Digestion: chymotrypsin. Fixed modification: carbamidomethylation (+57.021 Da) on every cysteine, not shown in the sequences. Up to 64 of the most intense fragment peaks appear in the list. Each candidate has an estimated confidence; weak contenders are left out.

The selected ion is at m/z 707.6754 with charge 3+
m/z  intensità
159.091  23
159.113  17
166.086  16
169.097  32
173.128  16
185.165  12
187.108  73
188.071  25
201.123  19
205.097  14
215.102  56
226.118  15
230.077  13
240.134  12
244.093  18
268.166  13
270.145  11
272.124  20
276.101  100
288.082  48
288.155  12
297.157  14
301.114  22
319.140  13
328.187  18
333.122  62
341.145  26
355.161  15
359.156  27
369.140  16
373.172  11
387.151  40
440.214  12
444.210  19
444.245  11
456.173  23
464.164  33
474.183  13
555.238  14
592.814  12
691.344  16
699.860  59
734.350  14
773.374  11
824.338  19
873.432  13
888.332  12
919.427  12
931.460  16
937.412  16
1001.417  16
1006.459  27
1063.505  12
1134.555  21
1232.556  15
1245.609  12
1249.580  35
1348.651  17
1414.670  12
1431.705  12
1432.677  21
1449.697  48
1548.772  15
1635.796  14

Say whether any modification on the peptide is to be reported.
No, there is none to report.

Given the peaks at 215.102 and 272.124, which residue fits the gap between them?
That is a gap of 57.022, so it matches glycine (G) (residue mass 57.021).

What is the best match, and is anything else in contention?
VDGDVSVTVDKSGQKETGNW
Probability: 99%
Alternatives: none found

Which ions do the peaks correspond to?
159.091 -> immonium W, 187.108 -> a2, 205.097 -> y1, 215.102 -> b2, 270.145 -> int. SVT-H2O, 272.124 -> b3, 288.082 -> int. DGD, 288.155 -> int. SVT, 319.140 -> y2, 359.156 -> a4, 369.140 -> b4-H2O, 387.151 -> b4, 444.245 -> int. TVDK, 555.238 -> b6-H2O, 734.350 -> y6, 773.374 -> b8, 873.432 -> b17++, 919.427 -> y8, 1006.459 -> y9, 1134.555 -> y10, 1232.556 -> y11-NH3, 1249.580 -> y11, 1348.651 -> y12, 1432.677 -> y13-NH3, 1449.697 -> y13, 1548.772 -> y14, 1635.796 -> y15

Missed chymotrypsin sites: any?
The peptide contains none.

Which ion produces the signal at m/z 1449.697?
Assignment for m/z 1449.697: y13, i.e. the last 13 residues (TVDKSGQKETGNW), charge 1+.

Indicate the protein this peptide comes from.
Papilin (mig-6, O76840), residues 60 to 79.